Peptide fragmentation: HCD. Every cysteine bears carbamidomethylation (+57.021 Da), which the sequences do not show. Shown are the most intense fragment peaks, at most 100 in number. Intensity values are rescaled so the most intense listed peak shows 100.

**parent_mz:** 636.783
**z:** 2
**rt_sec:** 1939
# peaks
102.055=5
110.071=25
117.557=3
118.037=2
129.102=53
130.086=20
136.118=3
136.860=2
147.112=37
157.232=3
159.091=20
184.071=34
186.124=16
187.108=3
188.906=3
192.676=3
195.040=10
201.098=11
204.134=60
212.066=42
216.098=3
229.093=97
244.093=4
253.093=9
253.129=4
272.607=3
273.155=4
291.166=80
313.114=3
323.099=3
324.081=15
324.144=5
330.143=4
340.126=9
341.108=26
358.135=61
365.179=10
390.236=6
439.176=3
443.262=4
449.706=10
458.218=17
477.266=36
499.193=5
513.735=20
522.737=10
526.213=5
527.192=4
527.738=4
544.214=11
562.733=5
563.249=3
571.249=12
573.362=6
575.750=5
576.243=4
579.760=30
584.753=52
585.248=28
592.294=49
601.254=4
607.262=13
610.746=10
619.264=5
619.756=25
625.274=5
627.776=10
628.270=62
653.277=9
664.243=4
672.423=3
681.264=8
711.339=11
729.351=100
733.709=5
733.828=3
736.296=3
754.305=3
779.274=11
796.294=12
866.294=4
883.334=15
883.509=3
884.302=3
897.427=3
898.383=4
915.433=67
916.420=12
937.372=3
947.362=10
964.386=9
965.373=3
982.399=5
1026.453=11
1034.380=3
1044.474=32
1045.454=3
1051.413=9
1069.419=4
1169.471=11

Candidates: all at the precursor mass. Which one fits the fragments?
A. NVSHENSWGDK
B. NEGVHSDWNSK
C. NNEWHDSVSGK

Candidate C, NNEWHDSVSGK. How many b and y ions match? 2 for A, 3 for B and 19 for C.

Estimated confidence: 99%
Annotation:
| m/z | ion |
|---|---|
| 102.055 | immonium E |
| 110.071 | immonium H |
| 129.102 | y_1-H2O |
| 130.086 | y_1-NH3 |
| 147.112 | y_1 |
| 159.091 | immonium W |
| 186.124 | y_2-H2O |
| 187.108 | y_2-NH3 |
| 201.098 | a_2 |
| 204.134 | y_2 |
| 212.066 | b_2-NH3 |
| 216.098 | int(NE-CO) |
| 229.093 | b_2 |
| 244.093 | int(NE) |
| 253.093 | int(HD) |
| 273.155 | y_3-H2O |
| 291.166 | y_3 |
| 324.144 | int(WH) |
| 330.143 | a_3 |
| 340.126 | b_3-H2O |
| 341.108 | b_3-NH3 |
| 358.135 | b_3 |
| 365.179 | y_7++ |
| 390.236 | y_4 |
| 449.706 | y_8-NH3++ |
| 458.218 | y_8++ |
| 477.266 | y_5 |
| 513.735 | y_9-H2O++ |
| 522.737 | y_9++ |
| 527.192 | b_4-NH3 |
| 544.214 | b_4 |
| 571.249 | y_10-NH3++ |
| 579.760 | y_10++ |
| 592.294 | y_6 |
| 627.776 | p-H2O++ |
| 628.270 | p-NH3++ |
| 664.243 | b_5-NH3 |
| 711.339 | y_7-H2O |
| 729.351 | y_7 |
| 779.274 | b_6-NH3 |
| 796.294 | b_6 |
| 883.334 | b_7 |
| 897.427 | y_8-H2O |
| 915.433 | y_8 |
| 964.386 | b_8-H2O |
| 965.373 | b_8-NH3 |
| 982.399 | b_8 |
| 1026.453 | y_9-H2O |
| 1044.474 | y_9 |
| 1051.413 | b_9-H2O |